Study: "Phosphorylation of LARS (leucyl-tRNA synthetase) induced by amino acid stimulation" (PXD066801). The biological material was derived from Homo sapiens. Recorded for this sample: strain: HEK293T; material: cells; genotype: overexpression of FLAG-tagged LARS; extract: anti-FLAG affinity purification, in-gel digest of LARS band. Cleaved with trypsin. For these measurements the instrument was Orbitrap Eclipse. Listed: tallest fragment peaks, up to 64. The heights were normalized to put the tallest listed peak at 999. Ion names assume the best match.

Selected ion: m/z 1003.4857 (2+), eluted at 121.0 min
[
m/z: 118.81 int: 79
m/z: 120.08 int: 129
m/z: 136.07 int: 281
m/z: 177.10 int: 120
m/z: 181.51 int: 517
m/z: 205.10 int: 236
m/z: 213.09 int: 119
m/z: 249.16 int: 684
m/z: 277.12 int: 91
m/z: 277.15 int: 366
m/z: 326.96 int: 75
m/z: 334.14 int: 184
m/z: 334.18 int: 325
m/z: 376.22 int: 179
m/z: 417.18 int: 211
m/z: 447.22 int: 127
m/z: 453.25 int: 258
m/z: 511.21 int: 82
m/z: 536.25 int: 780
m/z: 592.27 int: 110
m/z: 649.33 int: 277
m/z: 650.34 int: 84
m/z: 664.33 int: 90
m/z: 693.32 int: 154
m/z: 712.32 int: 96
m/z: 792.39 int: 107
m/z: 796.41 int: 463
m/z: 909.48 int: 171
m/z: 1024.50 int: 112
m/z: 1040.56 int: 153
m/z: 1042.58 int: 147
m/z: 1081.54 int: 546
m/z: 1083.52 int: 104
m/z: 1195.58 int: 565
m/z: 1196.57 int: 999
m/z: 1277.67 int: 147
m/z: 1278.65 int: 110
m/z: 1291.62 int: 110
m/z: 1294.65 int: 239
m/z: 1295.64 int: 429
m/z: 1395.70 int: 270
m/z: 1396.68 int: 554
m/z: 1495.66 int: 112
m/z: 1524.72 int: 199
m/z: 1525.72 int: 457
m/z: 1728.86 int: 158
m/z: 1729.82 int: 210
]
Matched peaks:
m/z 376.22: y3 +TQK
m/z 536.25: y4 +C(+57.02)
m/z 649.33: y5 +I
m/z 796.41: y6 +F
m/z 909.48: y7 +I
m/z 1024.50: y8 +D
m/z 1081.54: y9 +G
m/z 1196.57: y10 +N(+0.98)
m/z 1295.64: y11 +V
m/z 1396.68: y12 +T
m/z 1525.72: y13 +E
m/z 1729.82: y15 +GF
m/z 277.15: b2 +YI
m/z 334.18: b3 +G
m/z 592.27: b5-H2O
m/z 693.32: b6-H2O
m/z 792.39: b7-H2O
m/z 249.16: a2
m/z 177.10: internal GF-CO
m/z 205.10: internal GF
m/z 447.22: internal IGFE
m/z 120.08: imm(F)
m/z 136.07: imm(Y)
Ranking:
1. YIGFETVN(+0.98)GDIFIC(+57.02)TQK, probability 98%
Modifications: deamidation on N8 and carbamidomethylation on C14 | Formula: C91H136N20O29S | Calculated mass: 2004.9503 Da | Error: +3.3 ppm | Bond coverage: 13 of 16 | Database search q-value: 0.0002 | Source protein: Leucine--tRNA ligase, cytoplasmic (LARS1, Q9P2J5) | Residues: 313-329 | Organism: Homo sapiens | Observed mass: 2004.957 Da